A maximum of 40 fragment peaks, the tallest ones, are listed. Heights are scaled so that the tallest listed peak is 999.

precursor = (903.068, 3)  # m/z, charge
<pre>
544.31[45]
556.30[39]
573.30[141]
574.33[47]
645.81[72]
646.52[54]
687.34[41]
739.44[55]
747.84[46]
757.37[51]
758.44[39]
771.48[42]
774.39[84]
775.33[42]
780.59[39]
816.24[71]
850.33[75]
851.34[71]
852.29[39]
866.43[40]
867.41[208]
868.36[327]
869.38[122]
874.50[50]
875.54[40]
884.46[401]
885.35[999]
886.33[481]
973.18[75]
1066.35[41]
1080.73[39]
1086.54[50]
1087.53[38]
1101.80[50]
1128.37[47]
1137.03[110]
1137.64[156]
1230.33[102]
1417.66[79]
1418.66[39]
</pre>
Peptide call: VDDKYAHM[+15.9949]ATAAPATAGTGVADAAWDD
Probability correct: 90%
Matched intensity: 12%; Bonds covered: 6 of 26; From protein: RNA helicase (CHLRE_03g158750v5, A0A2K3DW82); Taxon: Chlamydomonas reinhardtii; Precursor neutral mass: 2706.182 Da; Residues whose order the peaks leave open: V1-A12, P13-T15, A16-V20, A21-A23
Annotated peaks: 1417.66 -> y(15); 645.81 -> b(12)++; 780.59 -> b(15)++; 973.18 -> b(20)++; 1101.80 -> b(23)++; 1137.03 -> b(24)++; 1230.33 -> b(25)++; 1418.66 -> y(15) M+1

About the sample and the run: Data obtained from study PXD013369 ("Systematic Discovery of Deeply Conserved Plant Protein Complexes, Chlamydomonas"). The sample originates from Chlamydomonas reinhardtii. Conditions of this sample: run type: fraction series; material: whole cells; fraction: 50. Protein cleavage by trypsin. How were the ions fragmented? By CID. Fragment tolerance: 0.5 m/z.